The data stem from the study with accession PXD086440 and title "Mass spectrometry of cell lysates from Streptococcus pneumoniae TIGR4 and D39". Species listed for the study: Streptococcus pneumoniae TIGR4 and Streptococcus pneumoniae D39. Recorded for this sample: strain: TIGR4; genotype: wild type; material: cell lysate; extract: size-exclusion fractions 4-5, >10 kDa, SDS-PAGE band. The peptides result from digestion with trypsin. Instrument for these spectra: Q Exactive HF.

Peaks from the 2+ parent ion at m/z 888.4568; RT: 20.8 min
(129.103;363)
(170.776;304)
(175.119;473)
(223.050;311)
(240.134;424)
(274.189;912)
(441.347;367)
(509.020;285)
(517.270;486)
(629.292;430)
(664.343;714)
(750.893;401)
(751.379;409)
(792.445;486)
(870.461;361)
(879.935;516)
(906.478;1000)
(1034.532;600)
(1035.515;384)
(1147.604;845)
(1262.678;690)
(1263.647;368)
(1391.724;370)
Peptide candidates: {"KEQQDLQNKFNEVR": "near certain"}
PTMs: none; Molecular formula: C75H122N24O26; Mass error: +1.6 ppm; Share of listed intensity explained: 67%; Bond coverage: 8 of 13; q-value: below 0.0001; Organism: Streptococcus pneumoniae; Precursor neutral mass: 1774.899 Da
Fragment annotation: 175.119 -> y1, 240.134 -> b2-H2O, 274.189 -> y2, 517.270 -> y4, 629.292 -> b5, 664.343 -> y5, 750.893 -> y12-H2O^2+, 751.379 -> y12-NH3^2+, 792.445 -> y6, 879.935 -> parent-NH3^2+, 906.478 -> y7, 1034.532 -> y8, 1147.604 -> y9